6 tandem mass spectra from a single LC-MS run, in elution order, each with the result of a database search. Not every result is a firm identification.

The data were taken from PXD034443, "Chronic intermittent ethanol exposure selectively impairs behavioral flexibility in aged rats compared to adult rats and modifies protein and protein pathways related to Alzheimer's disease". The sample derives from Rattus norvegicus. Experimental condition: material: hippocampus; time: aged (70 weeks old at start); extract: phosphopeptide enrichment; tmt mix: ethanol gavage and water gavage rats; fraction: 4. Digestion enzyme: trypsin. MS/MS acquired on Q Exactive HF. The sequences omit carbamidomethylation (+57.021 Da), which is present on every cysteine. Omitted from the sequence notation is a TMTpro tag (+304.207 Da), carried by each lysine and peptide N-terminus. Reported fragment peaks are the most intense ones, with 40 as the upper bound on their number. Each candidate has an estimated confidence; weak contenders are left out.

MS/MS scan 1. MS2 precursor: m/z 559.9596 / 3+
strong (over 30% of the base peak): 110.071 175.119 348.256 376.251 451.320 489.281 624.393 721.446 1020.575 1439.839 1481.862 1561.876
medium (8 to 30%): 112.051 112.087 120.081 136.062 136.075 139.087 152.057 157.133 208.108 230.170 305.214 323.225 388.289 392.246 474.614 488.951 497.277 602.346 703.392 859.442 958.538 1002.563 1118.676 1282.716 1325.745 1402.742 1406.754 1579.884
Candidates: no peptide assigned

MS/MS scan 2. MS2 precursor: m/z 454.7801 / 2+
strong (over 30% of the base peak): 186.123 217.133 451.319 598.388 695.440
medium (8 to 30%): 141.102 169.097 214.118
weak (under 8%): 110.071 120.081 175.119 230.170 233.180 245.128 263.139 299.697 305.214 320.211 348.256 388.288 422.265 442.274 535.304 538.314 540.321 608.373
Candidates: none found

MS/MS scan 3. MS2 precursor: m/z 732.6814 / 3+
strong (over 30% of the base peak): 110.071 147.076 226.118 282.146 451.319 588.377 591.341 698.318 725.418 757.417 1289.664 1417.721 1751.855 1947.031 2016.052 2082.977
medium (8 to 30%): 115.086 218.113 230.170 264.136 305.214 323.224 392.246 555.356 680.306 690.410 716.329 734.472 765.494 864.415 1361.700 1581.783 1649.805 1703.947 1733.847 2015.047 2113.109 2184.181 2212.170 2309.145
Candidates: no reliable match

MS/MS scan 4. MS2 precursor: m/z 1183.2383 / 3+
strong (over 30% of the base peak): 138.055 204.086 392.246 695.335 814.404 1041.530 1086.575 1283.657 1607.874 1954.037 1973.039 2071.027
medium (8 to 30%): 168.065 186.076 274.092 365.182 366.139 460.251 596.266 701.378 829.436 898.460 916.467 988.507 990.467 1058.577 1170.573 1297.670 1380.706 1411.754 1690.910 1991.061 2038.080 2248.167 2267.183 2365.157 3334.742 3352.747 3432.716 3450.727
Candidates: unassigned

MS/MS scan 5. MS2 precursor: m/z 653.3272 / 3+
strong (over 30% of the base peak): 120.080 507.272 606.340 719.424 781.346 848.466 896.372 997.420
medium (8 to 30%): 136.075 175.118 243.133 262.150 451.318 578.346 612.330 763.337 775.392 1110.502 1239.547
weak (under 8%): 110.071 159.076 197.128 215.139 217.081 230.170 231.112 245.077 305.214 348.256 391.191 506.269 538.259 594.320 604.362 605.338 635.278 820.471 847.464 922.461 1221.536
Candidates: unidentified

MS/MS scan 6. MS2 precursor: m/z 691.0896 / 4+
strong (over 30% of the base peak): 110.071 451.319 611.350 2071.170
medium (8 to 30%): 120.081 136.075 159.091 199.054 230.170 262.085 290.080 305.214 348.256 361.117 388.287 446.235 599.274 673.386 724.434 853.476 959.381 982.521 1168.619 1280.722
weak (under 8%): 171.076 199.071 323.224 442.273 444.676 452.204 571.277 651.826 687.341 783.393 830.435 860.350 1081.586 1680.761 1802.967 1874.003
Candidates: {"KT(ph)AS(ph)GFM(ox)LQCELCK": 0.90}
Modifications: phosphorylation on T2, phosphorylation on S4 and oxidation on M7
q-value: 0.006
Peaks accounted for: F immonium (120.081); intact tag (305.214); y1 (451.319); y2 (611.350); y3 (724.434); y4 (853.476)